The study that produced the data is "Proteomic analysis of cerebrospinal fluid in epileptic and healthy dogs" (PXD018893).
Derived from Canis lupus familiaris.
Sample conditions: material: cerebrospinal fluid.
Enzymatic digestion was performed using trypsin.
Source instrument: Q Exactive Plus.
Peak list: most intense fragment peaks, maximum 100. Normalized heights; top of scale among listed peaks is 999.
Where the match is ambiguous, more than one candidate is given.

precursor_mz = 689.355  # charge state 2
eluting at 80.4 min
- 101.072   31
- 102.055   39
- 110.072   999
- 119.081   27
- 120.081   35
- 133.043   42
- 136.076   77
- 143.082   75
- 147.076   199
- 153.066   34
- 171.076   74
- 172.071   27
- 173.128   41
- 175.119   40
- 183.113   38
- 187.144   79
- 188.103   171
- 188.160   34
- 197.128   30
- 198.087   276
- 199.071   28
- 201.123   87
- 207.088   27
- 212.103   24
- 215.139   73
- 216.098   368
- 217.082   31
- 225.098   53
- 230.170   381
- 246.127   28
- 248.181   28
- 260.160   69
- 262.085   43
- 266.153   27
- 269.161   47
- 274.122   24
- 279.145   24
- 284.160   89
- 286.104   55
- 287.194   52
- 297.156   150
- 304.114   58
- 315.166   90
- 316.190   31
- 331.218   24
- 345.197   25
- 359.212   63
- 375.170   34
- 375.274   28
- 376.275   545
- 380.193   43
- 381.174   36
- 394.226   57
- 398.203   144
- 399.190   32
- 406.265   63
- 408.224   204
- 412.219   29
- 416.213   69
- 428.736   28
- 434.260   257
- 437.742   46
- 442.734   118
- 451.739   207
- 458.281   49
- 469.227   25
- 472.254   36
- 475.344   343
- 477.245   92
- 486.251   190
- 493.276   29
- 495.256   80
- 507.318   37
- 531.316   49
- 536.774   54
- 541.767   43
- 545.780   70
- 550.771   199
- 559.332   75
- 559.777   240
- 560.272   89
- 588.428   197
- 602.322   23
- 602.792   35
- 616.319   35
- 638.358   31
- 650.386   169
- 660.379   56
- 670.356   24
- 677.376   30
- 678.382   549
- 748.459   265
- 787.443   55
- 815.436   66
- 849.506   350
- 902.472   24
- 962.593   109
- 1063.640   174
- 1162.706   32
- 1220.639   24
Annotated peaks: imm H at 110.072, b4 at 678.382, intact tag at 230.170, b2 at 434.260, b8^2+ at 559.777, b6^2+ at 451.739, b5^2+ at 408.224, y1 at 147.076, b8-H2O^2+ at 550.771, b7-H2O^2+ at 486.251, a4 at 650.386, b6-H2O^2+ at 442.734, b7^2+ at 495.256, y2 at 260.160, b5 at 815.436, a2 at 406.265, internal-SSE at 304.114, a5 at 787.443, internal-SSE-H2O at 286.104, b1 at 287.194, b3 at 531.316, imm E at 102.055, imm F at 120.081, b9^2+ at 616.319, imm Q at 101.072, b6 at 902.472
Leading candidate: (+229.16)-GFPFHSSEIQ
P(correct): 99%
Mods: a TMT 6/10/11-plex tag on the N-terminus | Molecular formula: C61[13C]4H93N14[15N]O18 | Bonds covered: 9 of 9 | Cleavage: one end was not made by the enzyme | Order not shown by the fragments: none